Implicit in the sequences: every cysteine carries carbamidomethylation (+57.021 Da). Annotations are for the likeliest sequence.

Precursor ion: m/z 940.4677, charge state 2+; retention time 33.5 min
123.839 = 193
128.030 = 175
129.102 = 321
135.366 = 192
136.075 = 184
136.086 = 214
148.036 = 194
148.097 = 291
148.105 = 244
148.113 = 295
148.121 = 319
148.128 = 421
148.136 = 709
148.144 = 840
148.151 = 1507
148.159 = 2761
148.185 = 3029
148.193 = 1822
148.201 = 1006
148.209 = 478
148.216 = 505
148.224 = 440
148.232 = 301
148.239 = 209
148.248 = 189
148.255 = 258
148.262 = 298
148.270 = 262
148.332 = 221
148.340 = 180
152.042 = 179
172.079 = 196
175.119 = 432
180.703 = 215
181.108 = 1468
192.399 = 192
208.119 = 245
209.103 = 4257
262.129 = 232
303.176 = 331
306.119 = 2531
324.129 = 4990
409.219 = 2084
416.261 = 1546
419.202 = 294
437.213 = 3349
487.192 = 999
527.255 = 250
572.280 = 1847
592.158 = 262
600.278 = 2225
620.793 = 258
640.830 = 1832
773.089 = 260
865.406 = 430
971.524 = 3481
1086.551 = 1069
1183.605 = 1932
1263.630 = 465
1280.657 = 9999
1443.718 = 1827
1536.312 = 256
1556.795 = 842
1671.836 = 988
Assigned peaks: 175.119 is y1 +R, 303.176 is y2 +Q, 416.261 is y3 +I, 971.524 is y8, 1086.551 is y9 +D, 1183.605 is y10 +P, 1280.657 is y11 +P, 640.830 is y11^2+, 1443.718 is y12 +Y, 1556.795 is y13 +I, 1671.836 is y14 +D, 209.103 is b2 +HA, 324.129 is b3 +D, 437.213 is b4 +I, 600.278 is b5 +Y, 1263.630 is y11-NH3, 306.119 is b3-H2O, 419.202 is b4-H2O, 181.108 is a2, 409.219 is a4, 572.280 is a5, 136.075 is imm(Y)
Possible peptides: {"HADIYPPDAQLQDIQR": 0.99}
Modified residues: none | Chemical formula: C82H126N24O27 | Explained intensity: 69% | Bond coverage: 10 of 15 | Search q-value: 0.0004 | Measured neutral mass: 1878.921 Da | Order taken from the database: H1-A2, A9-D13

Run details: Digestion of the proteins employed trypsin. The instrument used was Orbitrap Fusion.